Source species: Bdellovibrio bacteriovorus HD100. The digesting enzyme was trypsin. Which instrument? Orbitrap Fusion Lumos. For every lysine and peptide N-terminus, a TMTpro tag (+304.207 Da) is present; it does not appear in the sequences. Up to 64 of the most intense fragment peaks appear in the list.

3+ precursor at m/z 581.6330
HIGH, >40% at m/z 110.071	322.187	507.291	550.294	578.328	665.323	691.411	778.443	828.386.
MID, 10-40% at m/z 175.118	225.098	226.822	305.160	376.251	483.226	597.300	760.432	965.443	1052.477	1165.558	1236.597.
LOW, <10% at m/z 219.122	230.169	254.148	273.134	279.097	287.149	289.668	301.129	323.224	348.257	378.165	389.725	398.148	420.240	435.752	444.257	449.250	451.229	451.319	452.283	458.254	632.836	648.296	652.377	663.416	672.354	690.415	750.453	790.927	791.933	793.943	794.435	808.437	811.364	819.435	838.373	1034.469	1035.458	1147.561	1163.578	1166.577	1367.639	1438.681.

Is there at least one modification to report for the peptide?
Modifications to report: none.

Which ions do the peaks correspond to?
{"175.118": "y1", "322.187": "y2", "451.229": "y3", "550.294": "y4", "665.323": "y5", "828.386": "y6", "965.443": "y7", "483.226": "y7^2", "1052.477": "y8", "1165.558": "y9", "1236.597": "y10", "1367.639": "y11", "376.251": "b1", "507.291": "b2", "578.328": "b3", "691.411": "b4", "778.443": "b5", "458.254": "b6^2", "597.300": "b8^2", "305.160": "y2-NH3", "648.296": "y5-NH3", "811.364": "y6-NH3", "1034.469": "y8-H2O", "1035.458": "y8-NH3", "760.432": "b5-H2O", "449.250": "b6-H2O^2", "348.257": "a1", "663.416": "a4", "750.453": "a5", "225.098": "internal SH", "273.134": "internal HY-CO", "279.097": "internal YD", "301.129": "internal HY", "378.165": "internal YDV", "110.071": "immonium H"}

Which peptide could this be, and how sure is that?
AMALSHYDVEFR
Est. probability: 99%